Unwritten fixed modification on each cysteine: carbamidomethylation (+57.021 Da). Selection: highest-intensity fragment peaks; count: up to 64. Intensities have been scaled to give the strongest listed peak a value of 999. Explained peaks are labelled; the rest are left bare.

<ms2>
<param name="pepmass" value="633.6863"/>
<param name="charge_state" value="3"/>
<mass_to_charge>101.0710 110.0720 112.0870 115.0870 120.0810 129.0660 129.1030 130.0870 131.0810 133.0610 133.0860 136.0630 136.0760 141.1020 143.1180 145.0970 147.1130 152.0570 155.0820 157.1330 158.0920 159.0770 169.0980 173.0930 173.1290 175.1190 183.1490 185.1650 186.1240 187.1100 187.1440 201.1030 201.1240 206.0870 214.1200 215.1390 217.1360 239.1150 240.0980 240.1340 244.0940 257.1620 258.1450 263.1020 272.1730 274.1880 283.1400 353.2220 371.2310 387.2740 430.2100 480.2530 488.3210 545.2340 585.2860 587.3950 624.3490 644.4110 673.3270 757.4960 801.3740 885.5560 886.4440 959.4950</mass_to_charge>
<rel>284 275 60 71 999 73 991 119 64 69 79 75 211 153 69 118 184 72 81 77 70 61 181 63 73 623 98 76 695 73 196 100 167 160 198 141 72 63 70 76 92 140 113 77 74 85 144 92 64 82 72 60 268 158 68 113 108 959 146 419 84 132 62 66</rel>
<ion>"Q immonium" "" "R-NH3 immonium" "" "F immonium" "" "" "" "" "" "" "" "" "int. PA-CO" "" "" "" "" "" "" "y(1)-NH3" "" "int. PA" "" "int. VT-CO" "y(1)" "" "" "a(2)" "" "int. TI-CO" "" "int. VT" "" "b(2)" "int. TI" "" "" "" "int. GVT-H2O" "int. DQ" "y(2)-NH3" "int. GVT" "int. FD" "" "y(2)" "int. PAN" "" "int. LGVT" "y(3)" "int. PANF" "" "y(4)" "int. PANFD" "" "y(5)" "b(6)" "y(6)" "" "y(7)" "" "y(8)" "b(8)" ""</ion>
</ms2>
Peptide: NVKPANFDQQLGVTIVR, probability 0.99
Elemental formula: C84H139N25O25
Calculated mass: 1898.0374 Da
Mass error: -0.2 ppm
Matched intensity: 63%
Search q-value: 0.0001
Neutral mass: 1898.037 Da
Order not shown by the fragments: N1-V2, K3-N6, F7-D8

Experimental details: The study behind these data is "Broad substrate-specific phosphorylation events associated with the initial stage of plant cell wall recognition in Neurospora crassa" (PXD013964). Organism of origin: Neurospora crassa. The study asks how Neurospora crassa changes protein phosphorylation in the first minutes after sensing plant cell wall-related sugars. Sucrose-grown wild-type mycelium was starved briefly, then shifted for 2 min to D-galacturonic acid plus L-rhamnose, D-glucose, D-xylose, cellobiose or glucomannodextrins, or kept for 1 h without carbon, with 4 biological replicates. Global proteome and IMAC-enriched phosphoproteome were measured label-free. Digestion: trypsin. The instrument in this experiment was Q Exactive.